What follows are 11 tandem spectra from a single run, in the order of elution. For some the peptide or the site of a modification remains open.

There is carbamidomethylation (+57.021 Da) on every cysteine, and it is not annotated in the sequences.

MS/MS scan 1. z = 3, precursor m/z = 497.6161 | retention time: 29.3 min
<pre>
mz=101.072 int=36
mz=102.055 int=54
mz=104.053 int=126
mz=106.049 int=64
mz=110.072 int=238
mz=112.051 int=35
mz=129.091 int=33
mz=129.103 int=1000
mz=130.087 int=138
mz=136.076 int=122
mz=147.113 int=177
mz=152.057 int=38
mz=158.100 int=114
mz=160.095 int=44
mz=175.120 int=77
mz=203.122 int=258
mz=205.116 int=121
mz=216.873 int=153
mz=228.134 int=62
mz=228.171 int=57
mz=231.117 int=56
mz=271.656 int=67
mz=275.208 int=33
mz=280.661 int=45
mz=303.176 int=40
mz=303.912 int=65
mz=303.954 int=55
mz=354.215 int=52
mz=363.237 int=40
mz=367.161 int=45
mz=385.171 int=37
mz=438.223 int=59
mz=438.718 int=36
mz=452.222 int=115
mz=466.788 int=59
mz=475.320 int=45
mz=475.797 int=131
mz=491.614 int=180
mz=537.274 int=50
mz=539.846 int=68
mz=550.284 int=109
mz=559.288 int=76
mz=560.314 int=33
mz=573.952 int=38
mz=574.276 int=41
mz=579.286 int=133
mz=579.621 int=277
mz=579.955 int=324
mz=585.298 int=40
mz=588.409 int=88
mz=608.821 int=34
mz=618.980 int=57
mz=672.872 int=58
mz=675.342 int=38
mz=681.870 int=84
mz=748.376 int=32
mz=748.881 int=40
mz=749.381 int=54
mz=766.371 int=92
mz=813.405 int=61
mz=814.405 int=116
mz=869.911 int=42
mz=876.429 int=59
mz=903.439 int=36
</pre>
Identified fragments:
y1 +K: 147.113
y2 +K: 275.208
y4 +TV: 475.320
y5 +L: 588.409
y6²⁺ +H: 363.237
y9²⁺ +PGA: 475.797
y10²⁺ +K: 539.846
b8: 766.371
b9 +H: 903.439
b9²⁺: 452.222
b11²⁺ +LT: 559.288
b12²⁺ +V: 608.821
b13²⁺ +K: 672.872
y1-H2O: 129.103
y1-NH3: 130.087
y9-H2O²⁺: 466.788
b8-H2O: 748.376
b11-H2O²⁺: 550.284
a1: 102.055
precursor-H2O³⁺: 491.614
internal-KPGA: 354.215
immonium H: 110.072
Shortlist:
1) ED(-h2o)SVKPGAHLTVKK (45%)
2) EDS(-h2o)VKPGAHLTVKK (25%)
3) E(-h2o)DSVKPGAHLTVKK (20%)

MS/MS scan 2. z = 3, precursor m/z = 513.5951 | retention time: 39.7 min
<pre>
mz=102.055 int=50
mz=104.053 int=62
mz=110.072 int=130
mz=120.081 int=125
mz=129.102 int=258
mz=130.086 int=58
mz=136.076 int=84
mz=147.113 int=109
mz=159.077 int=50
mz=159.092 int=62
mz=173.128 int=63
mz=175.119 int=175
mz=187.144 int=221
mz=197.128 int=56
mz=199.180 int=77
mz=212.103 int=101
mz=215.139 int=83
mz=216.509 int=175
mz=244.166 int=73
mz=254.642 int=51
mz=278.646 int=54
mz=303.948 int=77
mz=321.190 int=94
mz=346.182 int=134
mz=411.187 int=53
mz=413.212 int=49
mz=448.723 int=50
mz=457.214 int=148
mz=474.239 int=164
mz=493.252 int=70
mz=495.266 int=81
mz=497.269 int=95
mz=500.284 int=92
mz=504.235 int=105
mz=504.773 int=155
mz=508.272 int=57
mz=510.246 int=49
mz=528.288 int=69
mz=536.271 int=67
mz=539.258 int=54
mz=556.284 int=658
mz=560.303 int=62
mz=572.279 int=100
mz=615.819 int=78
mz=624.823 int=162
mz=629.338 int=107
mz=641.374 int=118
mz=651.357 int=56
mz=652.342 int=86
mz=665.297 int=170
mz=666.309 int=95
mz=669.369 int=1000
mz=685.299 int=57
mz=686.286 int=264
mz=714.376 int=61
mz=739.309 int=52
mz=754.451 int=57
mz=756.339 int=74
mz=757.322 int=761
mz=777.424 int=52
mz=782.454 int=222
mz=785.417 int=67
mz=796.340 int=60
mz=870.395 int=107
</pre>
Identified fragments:
y1 +R: 175.119
y3 +GN: 346.182
y4 +Q: 474.239
y6 +N(-nh3)D: 686.286
y7 +A: 757.322
b5: 556.284
b5²⁺: 278.646
b6 +I: 669.369
b7 +I: 782.454
y4-NH3: 457.214
y7-H2O: 739.309
b5-NH3: 539.258
b6-H2O: 651.357
b6-NH3: 652.342
a5: 528.288
a6: 641.374
immonium E: 102.055
Shortlist:
1) NGRVEIIAN(-nh3)DQGNR (70%)
2) something else (30%)

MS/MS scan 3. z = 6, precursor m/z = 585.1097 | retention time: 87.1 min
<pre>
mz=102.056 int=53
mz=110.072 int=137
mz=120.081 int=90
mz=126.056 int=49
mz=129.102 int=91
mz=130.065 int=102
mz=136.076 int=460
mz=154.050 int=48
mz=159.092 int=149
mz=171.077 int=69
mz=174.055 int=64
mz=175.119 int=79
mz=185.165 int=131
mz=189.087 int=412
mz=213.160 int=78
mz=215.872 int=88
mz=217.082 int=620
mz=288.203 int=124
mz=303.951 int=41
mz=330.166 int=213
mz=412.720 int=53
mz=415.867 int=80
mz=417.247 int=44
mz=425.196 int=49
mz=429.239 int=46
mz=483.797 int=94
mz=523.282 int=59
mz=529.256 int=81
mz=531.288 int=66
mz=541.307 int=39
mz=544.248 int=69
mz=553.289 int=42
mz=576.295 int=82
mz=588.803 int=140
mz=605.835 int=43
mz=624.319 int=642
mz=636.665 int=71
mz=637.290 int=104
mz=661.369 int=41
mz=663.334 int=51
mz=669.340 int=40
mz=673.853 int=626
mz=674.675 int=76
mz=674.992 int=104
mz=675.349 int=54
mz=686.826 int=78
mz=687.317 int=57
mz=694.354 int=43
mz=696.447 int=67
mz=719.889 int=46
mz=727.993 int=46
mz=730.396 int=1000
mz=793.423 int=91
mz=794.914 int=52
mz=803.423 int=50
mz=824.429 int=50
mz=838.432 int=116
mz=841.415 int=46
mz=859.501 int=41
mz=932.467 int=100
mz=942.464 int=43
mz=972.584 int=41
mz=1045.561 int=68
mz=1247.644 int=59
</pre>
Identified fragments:
y1 +R: 175.119
y2 +L: 288.203
y3 +E: 417.247
y4 +N: 531.288
y5 +Y: 694.354
y6 +F: 841.415
y7 +T: 942.464
y12²⁺: 838.432
y16³⁺: 727.993
immonium E: 102.056
immonium H: 110.072
immonium F: 120.081
immonium Y: 136.076
immonium W: 159.092
Shortlist:
1) YPIEHGIITNWDDM(ox)EKIW(diox)HHTFYNELR (20%)
2) YP(ox)IEHGIITNWDDMEKIW(diox)HHTFYNELR (10%)
3) YPIEHGIITNW(diox)DDM(ox)EKIWHHTFYNELR (5%)
4) something else (65%)

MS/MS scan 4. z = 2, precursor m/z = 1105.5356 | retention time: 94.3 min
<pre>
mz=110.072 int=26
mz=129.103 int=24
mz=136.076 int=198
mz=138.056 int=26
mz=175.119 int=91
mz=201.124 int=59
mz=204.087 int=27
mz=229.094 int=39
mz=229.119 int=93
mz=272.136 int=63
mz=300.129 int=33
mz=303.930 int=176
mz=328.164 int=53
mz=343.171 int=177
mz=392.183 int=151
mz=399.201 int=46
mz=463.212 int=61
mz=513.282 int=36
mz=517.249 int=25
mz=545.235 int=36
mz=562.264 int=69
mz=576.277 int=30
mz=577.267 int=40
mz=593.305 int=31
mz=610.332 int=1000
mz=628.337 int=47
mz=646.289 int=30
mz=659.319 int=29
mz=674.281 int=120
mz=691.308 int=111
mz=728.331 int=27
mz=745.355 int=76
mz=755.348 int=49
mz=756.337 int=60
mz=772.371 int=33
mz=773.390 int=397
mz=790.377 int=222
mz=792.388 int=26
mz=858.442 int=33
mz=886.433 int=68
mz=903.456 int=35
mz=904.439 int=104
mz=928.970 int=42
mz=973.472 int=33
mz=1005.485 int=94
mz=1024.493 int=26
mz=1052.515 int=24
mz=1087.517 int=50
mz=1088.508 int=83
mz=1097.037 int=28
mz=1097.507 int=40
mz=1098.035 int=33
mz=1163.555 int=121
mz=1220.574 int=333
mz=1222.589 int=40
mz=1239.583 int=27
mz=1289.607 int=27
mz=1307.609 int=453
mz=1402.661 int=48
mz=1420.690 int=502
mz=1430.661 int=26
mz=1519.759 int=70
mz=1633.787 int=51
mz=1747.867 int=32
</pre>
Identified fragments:
y1 +R: 175.119
y2 +D(-h2o): 272.136
y3 +A: 343.171
y5 +GI: 513.282
y6 +P: 610.332
y7 +Y: 773.390
y8 +M: 904.439
y9 +T: 1005.485
y11 +GT: 1163.555
y12 +G: 1220.574
y13 +S: 1307.609
y14 +L: 1420.690
y15 +V: 1519.759
y16 +N: 1633.787
y17 +N: 1747.867
b2 +DL: 229.119
b3 +Y: 392.183
b4 +A: 463.212
b5 +N: 577.267
b6 +N: 691.308
b7 +V: 790.377
b8 +L: 903.456
y6-NH3: 593.305
y10-H2O: 1088.508
b6-NH3: 674.281
b7-H2O: 772.371
b8-NH3: 886.433
b9-NH3: 973.472
b11-NH3: 1087.517
b13-NH3: 1289.607
a2: 201.124
precursor-NH3²⁺: 1097.037
internal-NN: 229.094
internal-ANN: 300.129
internal-NNV: 328.164
internal-ANNV: 399.201
immonium Y: 136.076
Shortlist:
1) DLYANNVLSGGTTMYPGIAD(-h2o)R (90%)

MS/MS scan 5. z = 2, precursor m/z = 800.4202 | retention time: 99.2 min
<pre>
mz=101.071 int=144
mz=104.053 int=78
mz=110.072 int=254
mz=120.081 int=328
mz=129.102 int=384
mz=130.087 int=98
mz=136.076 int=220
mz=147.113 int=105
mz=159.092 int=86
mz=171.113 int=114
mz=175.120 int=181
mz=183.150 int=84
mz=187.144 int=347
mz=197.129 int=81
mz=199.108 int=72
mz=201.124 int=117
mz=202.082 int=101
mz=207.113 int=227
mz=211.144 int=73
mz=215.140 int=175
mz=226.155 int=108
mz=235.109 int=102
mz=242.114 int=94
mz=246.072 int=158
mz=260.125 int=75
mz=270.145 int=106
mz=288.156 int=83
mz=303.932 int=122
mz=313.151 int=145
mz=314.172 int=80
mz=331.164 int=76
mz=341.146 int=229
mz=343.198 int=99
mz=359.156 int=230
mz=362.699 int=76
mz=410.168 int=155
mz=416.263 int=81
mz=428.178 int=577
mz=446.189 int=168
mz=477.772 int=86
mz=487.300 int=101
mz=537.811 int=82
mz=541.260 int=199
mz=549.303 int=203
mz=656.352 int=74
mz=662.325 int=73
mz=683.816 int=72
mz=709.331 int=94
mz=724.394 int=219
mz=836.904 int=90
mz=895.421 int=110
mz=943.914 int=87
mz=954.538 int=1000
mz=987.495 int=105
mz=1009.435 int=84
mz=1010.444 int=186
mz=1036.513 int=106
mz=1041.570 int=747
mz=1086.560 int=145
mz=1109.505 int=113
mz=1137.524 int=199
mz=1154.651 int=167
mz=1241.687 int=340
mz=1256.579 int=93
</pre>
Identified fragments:
y1 +R: 175.120
y3 +QL: 416.263
y4 +A: 487.300
y8: 954.538
y8²⁺: 477.772
y9 +S: 1041.570
y10 +L: 1154.651
y11 +S: 1241.687
b2 +(carb)-DS: 246.072
b3 +I: 359.156
b4 +S: 446.189
b3-H2O: 341.146
b4-H2O: 428.178
b5-H2O: 541.260
a3: 331.164
internal-SI: 201.124
internal-SIS-H2O: 270.145
internal-SIS: 288.156
immonium Q: 101.071
Shortlist:
1) (carb)-DSISLSPEQLAQLR (80%)
2) something else (20%)

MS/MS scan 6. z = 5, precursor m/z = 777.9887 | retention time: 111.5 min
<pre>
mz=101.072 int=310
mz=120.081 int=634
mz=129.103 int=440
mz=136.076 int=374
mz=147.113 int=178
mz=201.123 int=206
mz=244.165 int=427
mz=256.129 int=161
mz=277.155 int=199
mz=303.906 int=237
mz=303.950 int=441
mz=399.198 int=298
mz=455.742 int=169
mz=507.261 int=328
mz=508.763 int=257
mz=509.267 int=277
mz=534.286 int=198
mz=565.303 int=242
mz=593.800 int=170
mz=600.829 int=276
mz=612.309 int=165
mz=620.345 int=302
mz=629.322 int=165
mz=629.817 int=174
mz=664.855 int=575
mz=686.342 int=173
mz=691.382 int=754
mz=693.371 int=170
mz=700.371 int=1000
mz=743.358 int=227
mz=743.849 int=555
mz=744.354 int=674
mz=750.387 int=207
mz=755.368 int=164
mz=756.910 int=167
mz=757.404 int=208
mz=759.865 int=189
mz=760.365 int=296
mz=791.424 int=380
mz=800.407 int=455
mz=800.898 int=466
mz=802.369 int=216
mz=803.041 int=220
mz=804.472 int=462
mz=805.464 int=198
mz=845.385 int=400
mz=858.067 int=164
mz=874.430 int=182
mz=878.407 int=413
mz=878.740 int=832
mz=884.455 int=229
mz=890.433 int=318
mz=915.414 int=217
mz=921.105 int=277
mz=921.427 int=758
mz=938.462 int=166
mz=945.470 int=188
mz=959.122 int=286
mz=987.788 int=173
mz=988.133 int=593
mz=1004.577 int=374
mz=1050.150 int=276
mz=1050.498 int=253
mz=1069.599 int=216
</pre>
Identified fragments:
y1 +K: 147.113
y5: 507.261
y6 +L: 620.345
y7 +A: 691.382
y8 +L: 804.472
b7²⁺: 399.198
b8²⁺ +I: 455.742
b10²⁺ +FE: 593.800
b11²⁺ +A: 629.322
b12²⁺ +N: 686.342
b13²⁺ +D: 743.849
b14²⁺ +L: 800.407
b16²⁺ +FE: 938.462
y1-H2O: 129.103
y2-NH3: 201.123
immonium Q: 101.072
immonium F: 120.081
immonium Y: 136.076
b13²⁺ isotope: 744.354
Shortlist:
1) YGVKPHDIFEANDLFEN(-nh3)TNHTQVQSTLLALASMAK (10%)
2) YGVKPHDIFEANDLFENTN(-nh3)HTQVQSTLLALASMAK (10%)
3) YGVKPHDIFEANDLFENTNHTQ(-nh3)VQSTLLALASMAK (5%)
4) YGVKPHDIFEANDLFENTNHTQVQ(-nh3)STLLALASMAK (5%)
5) something else (70%)

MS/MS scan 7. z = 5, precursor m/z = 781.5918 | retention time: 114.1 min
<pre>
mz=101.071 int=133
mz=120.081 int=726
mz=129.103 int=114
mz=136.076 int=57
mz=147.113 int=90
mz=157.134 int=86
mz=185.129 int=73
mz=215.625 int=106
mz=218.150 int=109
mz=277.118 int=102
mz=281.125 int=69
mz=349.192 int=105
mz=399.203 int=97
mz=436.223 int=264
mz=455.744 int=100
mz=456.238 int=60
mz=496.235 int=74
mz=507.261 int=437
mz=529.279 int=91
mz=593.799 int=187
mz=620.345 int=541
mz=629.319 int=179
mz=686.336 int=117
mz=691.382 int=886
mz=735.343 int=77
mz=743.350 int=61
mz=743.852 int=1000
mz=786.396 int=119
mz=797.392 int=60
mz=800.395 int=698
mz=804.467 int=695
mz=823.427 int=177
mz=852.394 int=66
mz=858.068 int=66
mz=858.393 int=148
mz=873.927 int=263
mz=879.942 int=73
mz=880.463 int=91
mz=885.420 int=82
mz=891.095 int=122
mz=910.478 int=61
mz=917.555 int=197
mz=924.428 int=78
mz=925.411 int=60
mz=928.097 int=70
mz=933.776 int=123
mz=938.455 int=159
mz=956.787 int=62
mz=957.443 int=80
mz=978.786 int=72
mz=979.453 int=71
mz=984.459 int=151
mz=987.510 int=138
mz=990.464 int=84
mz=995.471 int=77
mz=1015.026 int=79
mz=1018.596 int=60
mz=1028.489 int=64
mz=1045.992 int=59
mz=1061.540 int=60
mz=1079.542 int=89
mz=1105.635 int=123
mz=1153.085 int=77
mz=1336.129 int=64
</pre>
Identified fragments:
y1 +K: 147.113
y2 +A: 218.150
y3 +M: 349.192
y4 +S: 436.223
y5 +A: 507.261
y6 +L: 620.345
y7 +A: 691.382
y8 +L: 804.467
y9 +L: 917.555
y10 +T: 1018.596
y11 +S: 1105.635
y19²⁺: 1015.026
y20²⁺ +E: 1079.542
y21²⁺ +F: 1153.085
b7: 797.392
b7²⁺: 399.203
b8 +I: 910.478
b8²⁺: 455.744
b9²⁺ +F: 529.279
b10²⁺ +E: 593.799
b11²⁺ +A: 629.319
b12²⁺ +N: 686.336
b13²⁺ +D: 743.852
b13³⁺: 496.235
b14²⁺ +L: 800.395
b15²⁺ +F: 873.927
b16²⁺ +E: 938.455
b17²⁺ +N: 995.471
b18²⁺ +T: 1045.992
b22³⁺: 858.068
b23²⁺ +V: 1336.129
b23³⁺: 891.095
b24³⁺ +Q: 933.776
y1-H2O: 129.103
b4-H2O²⁺: 215.625
b13-NH3²⁺: 735.343
internal-LA-CO: 157.134
internal-LA: 185.129
internal-FE: 277.118
immonium Q: 101.071
immonium F: 120.081
immonium Y: 136.076
Shortlist:
1) YGVKPHDIFEANDLFENTN(deam)HTQVQSTLLALASMAK (70%)
2) YGVKPHDIFEANDLFENTNHTQ(deam)VQSTLLALASMAK (15%)
3) YGVKPHDIFEANDLFEN(deam)TNHTQVQSTLLALASMAK (5%)

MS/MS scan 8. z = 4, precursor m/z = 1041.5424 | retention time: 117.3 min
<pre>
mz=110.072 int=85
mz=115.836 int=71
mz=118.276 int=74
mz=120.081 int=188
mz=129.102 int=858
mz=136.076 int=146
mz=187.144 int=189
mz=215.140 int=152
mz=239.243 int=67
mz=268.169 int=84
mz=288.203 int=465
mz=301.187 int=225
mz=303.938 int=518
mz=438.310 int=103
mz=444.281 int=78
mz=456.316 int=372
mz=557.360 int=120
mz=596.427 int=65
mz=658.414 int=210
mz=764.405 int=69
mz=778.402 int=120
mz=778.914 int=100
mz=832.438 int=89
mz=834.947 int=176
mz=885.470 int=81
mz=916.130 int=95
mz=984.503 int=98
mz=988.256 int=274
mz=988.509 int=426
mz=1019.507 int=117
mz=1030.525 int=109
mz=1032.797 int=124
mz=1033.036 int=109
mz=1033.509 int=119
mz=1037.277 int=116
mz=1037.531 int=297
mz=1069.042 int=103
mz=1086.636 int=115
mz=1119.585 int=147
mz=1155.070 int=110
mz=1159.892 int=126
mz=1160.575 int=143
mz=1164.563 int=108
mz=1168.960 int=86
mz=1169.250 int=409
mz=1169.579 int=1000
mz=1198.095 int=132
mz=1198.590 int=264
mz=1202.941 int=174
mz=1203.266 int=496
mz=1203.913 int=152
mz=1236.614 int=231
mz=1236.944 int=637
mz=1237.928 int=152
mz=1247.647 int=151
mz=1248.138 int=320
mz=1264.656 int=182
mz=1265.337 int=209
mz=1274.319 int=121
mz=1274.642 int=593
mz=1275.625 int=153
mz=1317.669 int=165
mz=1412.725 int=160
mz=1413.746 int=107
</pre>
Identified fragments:
y2 +LR: 288.203
y9: 984.503
y19²⁺: 1069.042
y21²⁺ +AT: 1155.070
y22²⁺ +S: 1198.590
y23²⁺ +V: 1248.138
y32³⁺: 1169.250
y33³⁺ +T: 1202.941
y34³⁺ +T: 1236.614
y35³⁺ +L: 1274.319
b2 +TL: 215.140
b4 +KL: 456.316
b5 +T: 557.360
b6 +T: 658.414
b14²⁺: 778.402
b15²⁺ +L: 834.947
b4-H2O: 438.310
a2: 187.144
precursor-NH3⁴⁺: 1037.277
internal-KLTT: 444.281
immonium H: 110.072
immonium F: 120.081
immonium Y: 136.076
precursor-NH3⁴⁺ isotope: 1037.531
y32³⁺ isotope: 1169.579
y33³⁺ isotope: 1203.266
y34³⁺ isotope: 1236.944
Shortlist:
1) TLKLTTPTYGDLNHLVSATMSGVTTCLRFPGQLN(deam)ADLR (65%)
2) TLKLTTPTYGDLNHLVSATMSGVTTCLRFPGQ(deam)LNADLR (15%)
3) TLKLTTPTYGDLNHLVSATMSGVTTCLRFPGQLNADLR with an M+1 precursor (5%)
4) something else (15%)

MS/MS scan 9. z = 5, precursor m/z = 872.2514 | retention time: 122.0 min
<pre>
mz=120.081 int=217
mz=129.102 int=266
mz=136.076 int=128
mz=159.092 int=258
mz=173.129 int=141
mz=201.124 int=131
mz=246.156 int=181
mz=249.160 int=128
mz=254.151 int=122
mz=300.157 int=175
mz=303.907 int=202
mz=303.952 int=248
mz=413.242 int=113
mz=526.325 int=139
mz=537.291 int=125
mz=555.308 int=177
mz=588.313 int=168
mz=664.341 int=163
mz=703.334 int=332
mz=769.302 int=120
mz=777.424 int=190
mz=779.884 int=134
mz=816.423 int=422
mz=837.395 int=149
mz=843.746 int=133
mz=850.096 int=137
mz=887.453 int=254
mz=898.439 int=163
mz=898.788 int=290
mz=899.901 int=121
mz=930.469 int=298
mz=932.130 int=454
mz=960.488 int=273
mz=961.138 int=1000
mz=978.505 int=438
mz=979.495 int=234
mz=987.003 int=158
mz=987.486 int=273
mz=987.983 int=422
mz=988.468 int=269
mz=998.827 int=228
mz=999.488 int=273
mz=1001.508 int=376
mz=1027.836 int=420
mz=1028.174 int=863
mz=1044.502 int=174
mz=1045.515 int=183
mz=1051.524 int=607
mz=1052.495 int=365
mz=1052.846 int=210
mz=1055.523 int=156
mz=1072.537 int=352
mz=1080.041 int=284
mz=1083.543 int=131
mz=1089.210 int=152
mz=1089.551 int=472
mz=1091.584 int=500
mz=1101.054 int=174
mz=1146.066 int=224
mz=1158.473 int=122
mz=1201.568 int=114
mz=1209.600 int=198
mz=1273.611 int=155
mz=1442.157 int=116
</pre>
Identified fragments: -
Shortlist: no reliable match

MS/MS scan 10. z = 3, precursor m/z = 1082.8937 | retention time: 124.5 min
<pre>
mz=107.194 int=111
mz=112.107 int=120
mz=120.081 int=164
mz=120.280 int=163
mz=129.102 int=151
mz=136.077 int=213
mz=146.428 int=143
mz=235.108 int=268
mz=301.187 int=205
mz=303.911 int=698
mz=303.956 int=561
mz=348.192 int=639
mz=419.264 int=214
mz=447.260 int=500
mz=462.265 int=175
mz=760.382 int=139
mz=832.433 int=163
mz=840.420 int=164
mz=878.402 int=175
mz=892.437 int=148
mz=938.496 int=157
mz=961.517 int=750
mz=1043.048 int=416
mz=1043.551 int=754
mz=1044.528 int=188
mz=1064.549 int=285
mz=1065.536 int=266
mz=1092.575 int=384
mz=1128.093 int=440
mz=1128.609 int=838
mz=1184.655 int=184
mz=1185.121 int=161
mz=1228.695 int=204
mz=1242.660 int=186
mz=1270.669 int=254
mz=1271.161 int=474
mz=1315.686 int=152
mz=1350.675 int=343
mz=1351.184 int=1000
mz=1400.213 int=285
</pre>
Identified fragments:
y3 +GPK: 301.187
y21²⁺: 961.517
y22²⁺ +Y: 1043.048
y23²⁺ +V: 1092.575
y24²⁺ +A: 1128.093
y25²⁺ +I: 1184.655
y27²⁺ +GD: 1270.669
y28²⁺ +C: 1350.675
y29²⁺ +V: 1400.213
b2 +YA: 235.108
b3 +L: 348.192
b4 +V: 447.260
b8: 878.402
y1-H2O: 129.102
b10-H2O: 1044.528
b28-H2O²⁺: 1351.184
a4: 419.264
immonium Y: 136.077
y22²⁺ isotope: 1043.551
y27²⁺ isotope: 1271.161
Shortlist:
1) YALVVCGDIAVYPSGNARPTGGAGAVAMLIGPK with an M+1 precursor (35%)
2) something else (65%)

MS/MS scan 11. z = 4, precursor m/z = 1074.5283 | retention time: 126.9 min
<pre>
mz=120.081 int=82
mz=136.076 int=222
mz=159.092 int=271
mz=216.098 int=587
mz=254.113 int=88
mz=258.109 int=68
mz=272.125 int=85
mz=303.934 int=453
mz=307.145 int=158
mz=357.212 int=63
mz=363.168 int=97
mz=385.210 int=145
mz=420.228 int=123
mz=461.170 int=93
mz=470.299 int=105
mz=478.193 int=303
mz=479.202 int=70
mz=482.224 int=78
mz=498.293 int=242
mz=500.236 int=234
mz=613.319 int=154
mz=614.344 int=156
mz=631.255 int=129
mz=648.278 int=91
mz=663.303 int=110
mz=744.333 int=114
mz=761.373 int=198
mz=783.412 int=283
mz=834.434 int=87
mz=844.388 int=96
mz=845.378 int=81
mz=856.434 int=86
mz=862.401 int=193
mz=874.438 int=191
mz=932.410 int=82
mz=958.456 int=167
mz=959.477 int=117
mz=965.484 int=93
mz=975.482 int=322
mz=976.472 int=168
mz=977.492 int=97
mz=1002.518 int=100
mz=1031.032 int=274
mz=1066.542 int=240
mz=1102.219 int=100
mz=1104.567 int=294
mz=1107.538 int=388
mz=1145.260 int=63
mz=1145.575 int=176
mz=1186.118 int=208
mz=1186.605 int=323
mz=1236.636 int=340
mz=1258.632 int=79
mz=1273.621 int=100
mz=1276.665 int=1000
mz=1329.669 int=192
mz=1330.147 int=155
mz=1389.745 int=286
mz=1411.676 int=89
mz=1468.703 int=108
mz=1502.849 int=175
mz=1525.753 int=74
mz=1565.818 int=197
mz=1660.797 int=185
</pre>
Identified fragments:
y2 +CK: 307.145
y3 +I: 420.228
y10: 1258.632
y13 +PPL: 1565.818
y13²⁺: 783.412
y17²⁺: 1002.518
y18²⁺ +G: 1031.032
y19²⁺ +F: 1104.567
y20²⁺ +Y: 1186.118
y21²⁺ +T: 1236.636
y22²⁺ +W: 1329.669
y24²⁺ +DY: 1468.703
y28²⁺: 1660.797
y28³⁺: 1107.538
b2 +TN: 216.098
b3 +F: 363.168
b4 +D: 478.193
b8: 862.401
b9 +L: 975.482
b4-NH3: 461.170
b8-H2O: 844.388
b8-NH3: 845.378
b9-NH3: 958.456
internal-PSS-H2O: 254.113
internal-PSS: 272.125
internal-PSSL: 385.210
internal-PSSLL: 498.293
internal-PSSLD: 500.236
internal-PSSLDY: 663.303
immonium F: 120.081
immonium Y: 136.076
immonium W: 159.092
Shortlist:
1) TNFDPSSLLPSSLDYWTYFGSLTHPPLHESVTWVICK (90%)

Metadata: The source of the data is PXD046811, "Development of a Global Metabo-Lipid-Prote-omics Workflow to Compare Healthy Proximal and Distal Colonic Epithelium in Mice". Origin (species): Mus musculus. Sample details: genotype: wild type; health: healthy. Digestion enzyme: trypsin. Which instrument and fragmentation? Q Exactive HF-X and HCD.